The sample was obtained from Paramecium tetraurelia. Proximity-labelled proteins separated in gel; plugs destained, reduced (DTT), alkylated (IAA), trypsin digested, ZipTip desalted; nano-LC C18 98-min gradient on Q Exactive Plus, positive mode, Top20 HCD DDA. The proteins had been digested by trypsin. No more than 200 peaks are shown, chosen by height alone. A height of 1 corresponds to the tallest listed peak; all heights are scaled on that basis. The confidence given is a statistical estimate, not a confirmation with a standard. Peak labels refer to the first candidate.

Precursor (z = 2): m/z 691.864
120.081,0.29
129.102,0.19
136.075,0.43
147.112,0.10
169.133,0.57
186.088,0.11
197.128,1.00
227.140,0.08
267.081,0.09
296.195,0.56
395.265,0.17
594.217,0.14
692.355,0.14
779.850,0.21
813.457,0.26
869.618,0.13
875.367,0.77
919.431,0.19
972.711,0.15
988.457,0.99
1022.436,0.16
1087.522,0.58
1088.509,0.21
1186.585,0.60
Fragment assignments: 147.112 y1 +K | 875.367 y7 | 988.457 y8 +I | 1087.522 y9 +V | 1186.585 y10 +V | 197.128 b2 +VP | 296.195 b3 +V | 395.265 b4 +V | 129.102 y1-H2O | 169.133 a2 | 136.075 imm Y
Candidates:
* VPVVISYDEAYK	probable, 90%
PTMs: none
Theoretical neutral mass: 1381.7129 Da
Measured neutral mass: 1381.713 Da
Stretches of unproven order: V1-P2, S6-Y11